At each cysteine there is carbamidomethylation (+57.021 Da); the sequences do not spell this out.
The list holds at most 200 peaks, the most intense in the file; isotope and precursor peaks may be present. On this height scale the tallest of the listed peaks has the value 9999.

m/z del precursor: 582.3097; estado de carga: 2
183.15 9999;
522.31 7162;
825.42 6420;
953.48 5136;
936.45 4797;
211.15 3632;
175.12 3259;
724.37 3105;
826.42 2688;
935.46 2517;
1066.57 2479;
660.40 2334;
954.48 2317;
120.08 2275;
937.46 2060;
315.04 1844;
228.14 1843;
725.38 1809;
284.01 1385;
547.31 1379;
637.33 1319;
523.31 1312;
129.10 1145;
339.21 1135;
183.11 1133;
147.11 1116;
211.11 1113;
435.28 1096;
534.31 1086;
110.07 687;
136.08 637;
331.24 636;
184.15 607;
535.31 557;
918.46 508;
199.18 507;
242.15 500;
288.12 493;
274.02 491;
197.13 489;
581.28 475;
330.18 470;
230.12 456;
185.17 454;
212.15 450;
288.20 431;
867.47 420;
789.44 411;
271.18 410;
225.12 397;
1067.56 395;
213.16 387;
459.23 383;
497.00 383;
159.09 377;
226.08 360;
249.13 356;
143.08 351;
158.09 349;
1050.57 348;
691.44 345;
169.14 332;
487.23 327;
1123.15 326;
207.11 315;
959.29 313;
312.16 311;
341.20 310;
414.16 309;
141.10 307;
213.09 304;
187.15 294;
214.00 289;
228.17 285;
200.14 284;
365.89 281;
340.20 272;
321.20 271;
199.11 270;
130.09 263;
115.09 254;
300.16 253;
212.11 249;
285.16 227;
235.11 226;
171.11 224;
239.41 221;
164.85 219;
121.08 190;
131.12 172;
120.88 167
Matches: {"PLQTSDSFLR": "confident"}
PTMs: none
Elemental formula: C51H82N14O17
Calculated monoisotopic mass: 1162.5982 Da
Share of listed intensity explained: 68%
Bonds covered: 9 of 9
Protein match: Tectonic-1 (TCTN1, Q2MV58)
Location: 212-221
Residues whose order the peaks leave open: none
What each peak is: 175.12 y1, 288.20 y2, 435.28 y3, 522.31 y4, 637.33 y5, 724.37 y6, 825.42 y7, 953.48 y8, 1066.57 y9, 211.15 b2, 339.21 b3, 158.09 y1-NH3, 271.18 y2-NH3, 935.46 y8-H2O, 936.45 y8-NH3, 321.20 b3-H2O, 183.15 a2, 207.11 internal SF-CO, 230.12 internal QT, 235.11 internal SF, 242.15 internal LQ, 120.08 imm. F, 121.08 imm. F isotope, 184.15 a2 isotope, 212.15 b2 isotope, 523.31 y4 isotope, 725.38 y6 isotope, 826.42 y7 isotope, 937.46 y8-NH3 isotope, 954.48 y8 isotope, 1067.56 y9 isotope

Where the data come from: Organism of origin: Homo sapiens. MS/MS fragmentation: HCD.